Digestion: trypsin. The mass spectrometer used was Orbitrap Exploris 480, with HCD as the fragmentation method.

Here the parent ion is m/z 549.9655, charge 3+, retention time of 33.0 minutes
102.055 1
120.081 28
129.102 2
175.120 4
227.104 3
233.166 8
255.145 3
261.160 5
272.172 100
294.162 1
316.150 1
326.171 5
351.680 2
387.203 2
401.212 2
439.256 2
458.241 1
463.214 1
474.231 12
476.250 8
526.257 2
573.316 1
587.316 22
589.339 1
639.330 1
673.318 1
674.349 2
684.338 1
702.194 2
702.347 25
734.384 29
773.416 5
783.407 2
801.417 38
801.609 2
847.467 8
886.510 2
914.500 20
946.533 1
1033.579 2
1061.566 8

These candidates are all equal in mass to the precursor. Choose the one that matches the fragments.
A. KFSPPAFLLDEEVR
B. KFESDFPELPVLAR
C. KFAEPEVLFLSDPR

Choice C (KFAEPEVLFLSDPR).

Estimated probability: 0.99
Fragment ions: 102.055 imm(E); 120.081 imm(F); 175.120 y1; 227.104 int EP; 233.166 int LF-28; 255.145 y2-17; 261.160 int LF; 272.172 y2; 294.162 y5^2; 316.150 int LSD; 326.171 int PEV; 351.680 b6^2; 387.203 y3; 401.212 b7^2; 439.256 int PEVL; 458.241 b4-18; 474.231 y4; 476.250 b4; 587.316 y5; 674.349 a6; 684.338 b6-18; 702.347 b6; 734.384 y6; 773.416 a7; 783.407 b7-18; 801.417 b7; 847.467 y7; 886.510 a8; 914.500 b8; 946.533 y8; 1033.579 a9; 1061.566 b9